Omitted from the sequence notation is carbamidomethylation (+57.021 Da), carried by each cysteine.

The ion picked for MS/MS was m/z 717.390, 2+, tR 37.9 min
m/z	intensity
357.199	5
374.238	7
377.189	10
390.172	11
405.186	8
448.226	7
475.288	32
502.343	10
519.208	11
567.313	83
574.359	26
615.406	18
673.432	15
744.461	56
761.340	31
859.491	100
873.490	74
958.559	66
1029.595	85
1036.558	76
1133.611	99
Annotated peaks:
- y3, 374.238
- y4, 475.288
- y5, 574.359
- y6, 673.432
- y7, 744.461
- y8, 859.491
- y9, 958.559
- y10, 1029.595
- b4, 405.186
- b8, 761.340
- a4, 377.189
Candidate: GISM[Oxidation]AVDAVVTNLK (99%)
Elemental formula: C61H108N16O21S; Share of listed intensity explained: 53%; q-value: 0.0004; Precursor neutral mass: 1432.765 Da

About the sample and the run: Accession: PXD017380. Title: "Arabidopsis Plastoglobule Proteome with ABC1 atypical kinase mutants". Sample source (organism): Arabidopsis thaliana. Sample details: strain: Col-0; time: 2.5 weeks growth; medium: soil, 16 hour photoperiod. The proteins were cleaved with trypsin. Measured on Q Exactive.